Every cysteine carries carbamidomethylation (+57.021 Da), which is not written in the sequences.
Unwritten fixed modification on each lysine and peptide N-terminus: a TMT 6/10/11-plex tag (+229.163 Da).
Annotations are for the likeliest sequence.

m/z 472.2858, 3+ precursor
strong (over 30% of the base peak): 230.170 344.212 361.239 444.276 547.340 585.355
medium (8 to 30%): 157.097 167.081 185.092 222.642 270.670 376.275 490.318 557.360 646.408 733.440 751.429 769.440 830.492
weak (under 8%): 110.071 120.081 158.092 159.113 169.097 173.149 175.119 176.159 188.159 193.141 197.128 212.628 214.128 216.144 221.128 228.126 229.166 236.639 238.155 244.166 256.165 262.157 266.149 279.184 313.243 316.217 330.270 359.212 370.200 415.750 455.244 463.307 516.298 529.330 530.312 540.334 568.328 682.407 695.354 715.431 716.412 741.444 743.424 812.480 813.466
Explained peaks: 376.275 y1 +K, 490.318 y2 +N, 547.340 y3 +G, 646.408 y4 +V, 733.440 y5 +S, 830.492 y6 +P, 415.750 y6^2+, 344.212 b1 +N, 585.355 b3 +QI, 682.407 b4 +P, 769.440 b5 +S, 529.330 y3-18, 530.312 y3-17, 715.431 y5-18, 716.412 y5-17, 812.480 y6-18, 813.466 y6-17, 455.244 b2-17, 568.328 b3-17, 751.429 b5-18, 316.217 a1, 444.276 a2, 557.360 a3, 741.444 a5, 157.097 int(VG), 167.081 int(PS-18), 185.092 int(PS), 230.170 intact tag
Call: NQIPSVGNK
Reliability: 99%
Other contenders: n/a
Chemical formula: C56[13C]8H109N15[15N]2O18
Precursor mass error: +0.7 ppm
Matched intensity: 77%
Source protein: Rac GTPase-activating protein 1 (tum, Q9N9Z9)
Residues: 184-192
Organism: Drosophila melanogaster
Residues the ladder does not order: Q2-I3

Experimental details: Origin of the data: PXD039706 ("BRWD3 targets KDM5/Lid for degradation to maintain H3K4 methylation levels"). Sample organism: Drosophila melanogaster. Conditions of this sample: material: embryos; time: 18-24 h after egg laying; extract: anti-HA immunoprecipitation; mixed conditions: BRWD3-HA IP and Oregon-R control IP, 3 replicates each. Enzyme: trypsin. The instrument in this experiment was Orbitrap Fusion; ions were fragmented by HCD.